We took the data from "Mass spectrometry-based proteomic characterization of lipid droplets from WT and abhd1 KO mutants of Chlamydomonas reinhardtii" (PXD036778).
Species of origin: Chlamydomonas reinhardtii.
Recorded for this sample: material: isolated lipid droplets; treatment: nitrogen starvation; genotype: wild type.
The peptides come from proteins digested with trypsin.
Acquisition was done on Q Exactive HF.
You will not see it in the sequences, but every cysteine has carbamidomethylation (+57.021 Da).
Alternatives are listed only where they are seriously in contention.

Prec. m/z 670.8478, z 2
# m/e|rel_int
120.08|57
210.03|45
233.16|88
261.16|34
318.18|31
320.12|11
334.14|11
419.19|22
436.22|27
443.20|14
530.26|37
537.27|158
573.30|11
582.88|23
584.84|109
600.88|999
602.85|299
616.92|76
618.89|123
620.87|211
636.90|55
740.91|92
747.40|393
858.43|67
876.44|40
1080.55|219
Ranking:
- FLGFEPITW[+31.9898]AK	0.90
Mods: dioxidation on W9
Chemical formula: C66H93N13O17
Precursor error: -0.1 ppm
Matched intensity: 36%
From protein: ADP,ATP carrier protein (CHLRE_08g358526v5, A8JID6)
Protein's organism: Chlamydomonas reinhardtii
Order not shown by the fragments: F1-L2, P6-I7, W9-K11
What each peak is: 747.40 [y(6)], 1080.55 [y(9)], 537.27 [y(4)], 233.16 [a(2)], 858.43 [y(7)-H2O], 120.08 [imm. F], 876.44 [y(7)], 530.26 [internal PITW[+31.9898]], 261.16 [b(2)], 318.18 [b(3)], 436.22 [y(3)], 419.19 [y(3)-NH3], 334.14 [internal GFE]